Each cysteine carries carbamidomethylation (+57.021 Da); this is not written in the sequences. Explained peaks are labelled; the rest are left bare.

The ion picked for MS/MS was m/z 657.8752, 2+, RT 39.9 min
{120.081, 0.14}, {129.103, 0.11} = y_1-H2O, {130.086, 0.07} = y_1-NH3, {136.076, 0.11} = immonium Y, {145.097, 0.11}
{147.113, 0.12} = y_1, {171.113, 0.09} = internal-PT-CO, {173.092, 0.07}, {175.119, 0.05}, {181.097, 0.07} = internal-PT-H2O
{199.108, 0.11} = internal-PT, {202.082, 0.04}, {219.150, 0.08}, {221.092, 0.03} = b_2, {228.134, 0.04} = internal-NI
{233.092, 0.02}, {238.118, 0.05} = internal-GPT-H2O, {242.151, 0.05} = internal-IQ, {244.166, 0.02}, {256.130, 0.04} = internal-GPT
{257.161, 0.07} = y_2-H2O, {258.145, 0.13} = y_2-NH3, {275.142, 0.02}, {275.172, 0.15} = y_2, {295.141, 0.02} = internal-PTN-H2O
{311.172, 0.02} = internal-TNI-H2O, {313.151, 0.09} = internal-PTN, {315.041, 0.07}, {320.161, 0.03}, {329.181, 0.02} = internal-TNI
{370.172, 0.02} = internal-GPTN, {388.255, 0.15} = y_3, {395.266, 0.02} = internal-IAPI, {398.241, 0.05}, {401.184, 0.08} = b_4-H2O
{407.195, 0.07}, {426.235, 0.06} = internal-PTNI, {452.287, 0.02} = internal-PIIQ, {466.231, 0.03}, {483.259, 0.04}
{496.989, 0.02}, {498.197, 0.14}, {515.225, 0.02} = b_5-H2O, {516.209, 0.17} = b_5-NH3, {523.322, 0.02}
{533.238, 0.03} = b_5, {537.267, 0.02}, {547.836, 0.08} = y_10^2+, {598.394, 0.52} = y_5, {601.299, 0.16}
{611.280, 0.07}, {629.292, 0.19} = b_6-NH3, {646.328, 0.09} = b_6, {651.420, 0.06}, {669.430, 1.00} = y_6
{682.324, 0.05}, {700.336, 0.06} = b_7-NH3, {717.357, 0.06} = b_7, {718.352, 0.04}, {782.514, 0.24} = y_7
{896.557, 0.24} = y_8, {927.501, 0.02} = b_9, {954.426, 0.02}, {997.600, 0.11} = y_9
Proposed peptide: YGPTNIAPIIQK
Match confidence: 99%
Also possible: none
Modifications: none
Bond coverage: 9 of 11
Organism: Homo sapiens
Order taken from the database: Y1-G2, P8-I9

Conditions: The sample was prepared from Homo sapiens. Note that fragmentation was by HCD.